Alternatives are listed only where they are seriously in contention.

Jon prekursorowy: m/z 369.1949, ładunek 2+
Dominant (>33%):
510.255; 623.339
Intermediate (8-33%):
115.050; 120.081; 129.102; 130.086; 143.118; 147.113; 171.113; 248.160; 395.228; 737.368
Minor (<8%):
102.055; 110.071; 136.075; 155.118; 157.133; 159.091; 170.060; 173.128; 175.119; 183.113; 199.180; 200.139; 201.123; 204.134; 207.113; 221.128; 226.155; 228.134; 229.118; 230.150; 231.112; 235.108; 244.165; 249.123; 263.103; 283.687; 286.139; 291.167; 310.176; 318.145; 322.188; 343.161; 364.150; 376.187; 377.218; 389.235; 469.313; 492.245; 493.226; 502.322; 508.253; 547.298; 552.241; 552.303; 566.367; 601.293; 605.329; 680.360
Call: GGLDFTK 95%
Mods: none; Mass error: -0.4 ppm; Matched intensity: 83%; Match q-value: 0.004; Precursor neutral mass: 736.375 Da
Assignments: 115.05 = b2; 120.08 = immonium F; 129.10 = y1-H2O; 130.09 = y1-NH3; 143.12 = internal GL-CO; 147.11 = y1; 171.11 = internal GL; 200.14 = a3; 201.12 = internal LD-CO; 221.13 = internal FT-CO; 228.13 = b3; 229.12 = internal LD; 230.15 = y2-H2O; 231.11 = internal FT-H2O; 235.11 = internal DF-CO; 248.16 = y2; 249.12 = internal FT; 263.10 = internal DF; 286.14 = internal GLD; 343.16 = b4; 364.15 = internal DFT; 376.19 = internal LDF; 377.22 = y3-H2O; 395.23 = y3; 492.25 = y4-H2O; 493.23 = y4-NH3; 510.26 = y4; 605.33 = y5-H2O; 623.34 = y5; 680.36 = y6

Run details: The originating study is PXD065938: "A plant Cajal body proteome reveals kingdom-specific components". The sample derives from Nicotiana benthamiana. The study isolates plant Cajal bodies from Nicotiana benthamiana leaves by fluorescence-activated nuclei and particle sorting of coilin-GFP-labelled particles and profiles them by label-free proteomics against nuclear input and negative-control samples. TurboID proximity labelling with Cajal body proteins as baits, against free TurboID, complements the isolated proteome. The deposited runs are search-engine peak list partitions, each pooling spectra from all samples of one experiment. Conditions of this sample: material: leaf nuclear fractions and isolated Cajal bodies; extract: fluorescence-activated sorted nuclei and particles, crosslink reversed; method: label-free, Orbitrap Exploris 480, top20 HCD; pooled peak list. The proteins underwent trypsin digestion. Peaks come from MaxQuant's processed lists, in which most multiply charged fragments are given as 1+.